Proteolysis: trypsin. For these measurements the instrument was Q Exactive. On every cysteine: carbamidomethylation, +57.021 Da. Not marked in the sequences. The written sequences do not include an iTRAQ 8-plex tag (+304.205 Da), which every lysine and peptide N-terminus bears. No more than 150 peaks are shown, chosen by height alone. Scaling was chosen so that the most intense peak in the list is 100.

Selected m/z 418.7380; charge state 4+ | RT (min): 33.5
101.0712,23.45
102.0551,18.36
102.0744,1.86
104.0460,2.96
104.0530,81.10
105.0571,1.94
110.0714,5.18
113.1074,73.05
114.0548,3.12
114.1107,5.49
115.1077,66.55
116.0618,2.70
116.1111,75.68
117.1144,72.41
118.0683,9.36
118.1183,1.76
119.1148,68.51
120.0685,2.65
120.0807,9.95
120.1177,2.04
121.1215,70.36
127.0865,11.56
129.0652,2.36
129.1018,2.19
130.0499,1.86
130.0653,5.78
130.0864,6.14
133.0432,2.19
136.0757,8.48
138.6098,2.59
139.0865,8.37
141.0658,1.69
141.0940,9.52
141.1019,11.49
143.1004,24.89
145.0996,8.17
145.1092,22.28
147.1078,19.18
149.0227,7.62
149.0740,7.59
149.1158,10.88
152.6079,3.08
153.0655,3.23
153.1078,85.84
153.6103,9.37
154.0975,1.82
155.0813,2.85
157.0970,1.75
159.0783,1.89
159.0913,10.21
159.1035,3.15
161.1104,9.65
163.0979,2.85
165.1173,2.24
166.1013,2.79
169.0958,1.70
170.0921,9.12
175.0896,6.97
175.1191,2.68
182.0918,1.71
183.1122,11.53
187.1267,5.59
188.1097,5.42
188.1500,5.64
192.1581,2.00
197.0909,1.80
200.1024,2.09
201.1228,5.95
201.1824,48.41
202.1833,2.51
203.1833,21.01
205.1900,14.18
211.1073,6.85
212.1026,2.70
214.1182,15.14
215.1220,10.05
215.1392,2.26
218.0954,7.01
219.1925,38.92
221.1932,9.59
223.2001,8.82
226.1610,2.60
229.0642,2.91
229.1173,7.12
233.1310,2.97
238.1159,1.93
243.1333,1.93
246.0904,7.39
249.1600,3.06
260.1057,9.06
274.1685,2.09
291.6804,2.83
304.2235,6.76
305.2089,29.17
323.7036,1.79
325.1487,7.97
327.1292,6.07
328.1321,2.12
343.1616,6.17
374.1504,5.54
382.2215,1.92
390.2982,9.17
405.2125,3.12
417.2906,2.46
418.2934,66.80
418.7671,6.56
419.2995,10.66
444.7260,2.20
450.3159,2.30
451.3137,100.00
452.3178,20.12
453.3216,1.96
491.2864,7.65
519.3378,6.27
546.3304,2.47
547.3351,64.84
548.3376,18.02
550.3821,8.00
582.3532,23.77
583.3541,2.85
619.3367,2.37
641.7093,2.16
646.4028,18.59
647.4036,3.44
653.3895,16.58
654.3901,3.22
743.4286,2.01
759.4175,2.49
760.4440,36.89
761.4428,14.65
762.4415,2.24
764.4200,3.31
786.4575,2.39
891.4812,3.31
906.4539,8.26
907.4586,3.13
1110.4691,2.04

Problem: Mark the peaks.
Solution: y1 +K 451.3137, y1^2 226.1610, y2 +M 582.3532, y2^2 291.6804, y3 +A 653.3895, b2 +LE 547.3351, b3 +V 646.4028, b4 +N 760.4440, b5 +M 891.4812, y4-NH3 764.4200, a1 390.2982, a2 519.3378, imm Q 101.0712, imm E 102.0551, imm M 104.0530, whole tag 305.2089, reporter ion 113.1074, reporter ion 114.1107, reporter ion 115.1077, reporter ion 116.1111, reporter ion 117.1144, reporter ion 118.1183, reporter ion 119.1148, reporter ion 120.1177, reporter ion 121.1215, imm Q 13C 102.0744, imm M 13C 105.0571, y1 13C 452.3178, y1 13C2 453.3216, b2 13C 548.3376, y2 13C 583.3541, b3 13C 647.4036, y3 13C 654.3901, b4 13C 761.4428, b4 13C2 762.4415

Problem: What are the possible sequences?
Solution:
#1 LEVNMQAMK (near certain, 99%)

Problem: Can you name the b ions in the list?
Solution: b2, b3, b4 and b5.

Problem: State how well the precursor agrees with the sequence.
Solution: Theory gives m/z 418.7400; the error is then -4.8 ppm.

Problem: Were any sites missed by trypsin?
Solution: Count: 0.

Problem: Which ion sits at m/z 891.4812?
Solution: For m/z 891.4812, the assignment is b5: the first 5 residues (LEVNM), charge 1+.